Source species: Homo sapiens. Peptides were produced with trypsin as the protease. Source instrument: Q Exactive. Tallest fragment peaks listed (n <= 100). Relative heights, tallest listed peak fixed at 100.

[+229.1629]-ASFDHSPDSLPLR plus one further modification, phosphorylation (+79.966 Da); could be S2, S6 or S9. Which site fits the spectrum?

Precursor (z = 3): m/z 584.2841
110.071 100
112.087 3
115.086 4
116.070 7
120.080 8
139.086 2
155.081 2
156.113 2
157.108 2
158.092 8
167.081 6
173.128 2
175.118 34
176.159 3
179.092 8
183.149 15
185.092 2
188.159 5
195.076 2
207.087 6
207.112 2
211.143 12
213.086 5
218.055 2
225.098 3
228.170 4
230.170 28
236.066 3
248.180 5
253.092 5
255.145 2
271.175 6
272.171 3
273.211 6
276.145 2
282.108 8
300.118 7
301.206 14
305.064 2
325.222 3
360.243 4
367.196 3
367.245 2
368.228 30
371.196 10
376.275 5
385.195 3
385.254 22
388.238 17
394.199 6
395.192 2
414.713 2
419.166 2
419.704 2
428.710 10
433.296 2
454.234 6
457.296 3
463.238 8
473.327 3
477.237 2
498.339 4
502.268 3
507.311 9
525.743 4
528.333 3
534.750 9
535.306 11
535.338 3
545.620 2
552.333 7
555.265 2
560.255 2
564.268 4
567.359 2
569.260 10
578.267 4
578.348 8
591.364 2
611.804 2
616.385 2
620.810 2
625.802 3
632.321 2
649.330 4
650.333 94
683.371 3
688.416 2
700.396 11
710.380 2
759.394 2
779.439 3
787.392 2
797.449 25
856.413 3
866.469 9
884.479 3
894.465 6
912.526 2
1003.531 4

S6 fits y6 at 700.396 and y7 at 797.449; the alternative, S9, fails to. Checked against b2 at 388.238, b3 at 535.306 and b4 at 650.333: S6 fits, no fit for S2. [+229.1629]-ASFDHS[+79.9663]PDSLPLR, with S6 as the site.

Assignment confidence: 0.99
Peak assignments: 110.071 imm(H), 112.087 imm(R-NH3), 120.080 imm(F), 157.108 y1-H2O, 158.092 y1-NH3, 175.118 y1, 183.149 int. LP-CO, 185.092 int. PD-CO, 211.143 int. LP, 213.086 int. PD, 225.098 int. DH-CO, 230.170 whole tag, 253.092 int. DH, 271.175 y2-NH3, 273.211 a1, 282.108 int. PDS-H2O, 300.118 int. PDS, 301.206 b1, 305.064 int. HS[+79.9663], 360.243 a2, 367.245 y3-H2O, 368.228 y3-NH3, 385.195 b5-H2O++, 385.254 y3, 388.238 b2, 394.199 b5++, 428.710 b6-H3PO4++, 477.237 b7-H3PO4++, 498.339 y4, 502.268 y9-H3PO4++, 507.311 a3, 534.750 b8-H3PO4++, 535.306 b3, 567.359 y5-H2O, 578.267 b9-H3PO4++, 632.321 b4-H2O, 650.333 b4, 683.371 y6-NH3, 700.396 y6, 759.394 a5, 779.439 y7-H2O, 787.392 b5, 797.449 y7, 856.413 b6-H3PO4, 866.469 y8-H3PO4, 1003.531 y9-H3PO4